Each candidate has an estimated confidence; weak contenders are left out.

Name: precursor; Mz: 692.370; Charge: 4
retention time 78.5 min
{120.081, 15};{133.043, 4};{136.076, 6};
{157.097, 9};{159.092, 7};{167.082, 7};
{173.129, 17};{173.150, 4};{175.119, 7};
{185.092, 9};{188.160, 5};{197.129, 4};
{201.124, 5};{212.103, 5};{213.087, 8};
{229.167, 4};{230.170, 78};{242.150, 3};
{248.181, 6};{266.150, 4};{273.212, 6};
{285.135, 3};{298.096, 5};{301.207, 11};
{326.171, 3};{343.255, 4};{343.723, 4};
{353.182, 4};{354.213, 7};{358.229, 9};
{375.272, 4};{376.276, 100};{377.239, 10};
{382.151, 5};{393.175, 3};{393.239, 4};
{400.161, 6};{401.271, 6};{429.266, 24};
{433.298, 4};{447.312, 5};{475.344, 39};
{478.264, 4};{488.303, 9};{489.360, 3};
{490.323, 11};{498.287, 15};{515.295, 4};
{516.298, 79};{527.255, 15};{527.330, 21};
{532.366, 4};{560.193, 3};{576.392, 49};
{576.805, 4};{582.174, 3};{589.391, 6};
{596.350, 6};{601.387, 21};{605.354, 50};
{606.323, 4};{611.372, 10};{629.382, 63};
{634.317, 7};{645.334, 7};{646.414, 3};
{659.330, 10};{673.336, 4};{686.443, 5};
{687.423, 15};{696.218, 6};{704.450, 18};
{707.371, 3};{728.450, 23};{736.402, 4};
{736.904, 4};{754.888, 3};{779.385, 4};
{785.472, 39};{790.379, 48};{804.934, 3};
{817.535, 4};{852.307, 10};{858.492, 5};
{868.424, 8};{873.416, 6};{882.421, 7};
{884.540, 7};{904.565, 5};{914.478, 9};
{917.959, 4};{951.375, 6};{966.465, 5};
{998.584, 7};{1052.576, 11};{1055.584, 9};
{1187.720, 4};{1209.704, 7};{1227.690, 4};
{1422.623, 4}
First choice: [TMT6plex]-AGASIVGVNC[Carbamidomethyl]HFDPSVSLQTVK[TMT6plex] plus a sodium ion in place of a proton (+21.982 Da), site not determined
Probability: 0.90
Protein: Betaine--homocysteine S-methyltransferase 1 (Bhmt, O35490); Protein positions: 208-229; Taxon: Mus musculus
Annotated peaks: 376.28 (y1) | 475.34 (y2) | 576.39 (y3) | 704.45 (y4) | 817.54 (y5) | 904.57 (y6) | 1187.72 (y9) | 736.40 (y11^2) | 804.93 (y12^2) | 301.21 (b1) | 358.23 (b2) | 429.27 (b3) | 516.30 (b4) | 629.38 (b5) | 728.45 (b6) | 785.47 (b7) | 884.54 (b8) | 998.58 (b9) | 790.38 (b13^2) | 882.42 (b15^2) | 686.44 (y4-H2O) | 687.42 (y4-NH3) | 343.72 (y4-H2O^2) | 498.29 (b4-H2O) | 611.37 (b5-H2O) | 873.42 (b15-H2O^2) | 966.47 (b17-H2O^2) | 273.21 (a1) | 401.27 (a3) | 488.30 (a4) | 601.39 (a5) | 157.10 (VG internal) | 167.08 (PS-H2O internal) | 173.13 (SI-CO internal) | 185.09 (PS internal) | 201.12 (SI internal) | 242.15 (LQ internal) | 285.14 (HF internal) | 298.10 (C[Carbamidomethyl]H internal) | 582.17 (C[Carbamidomethyl]HFD[Cation:Na] internal) | 120.08 (imm. F) | 133.04 (imm. C(cam)) | 230.17 (intact tag) | 736.90 (y11^2 iso1)

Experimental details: The sample analysed here came from Mus musculus. Sample conditions: material: liver. Proteolytic enzyme: trypsin. Instrument used: Q Exactive HF.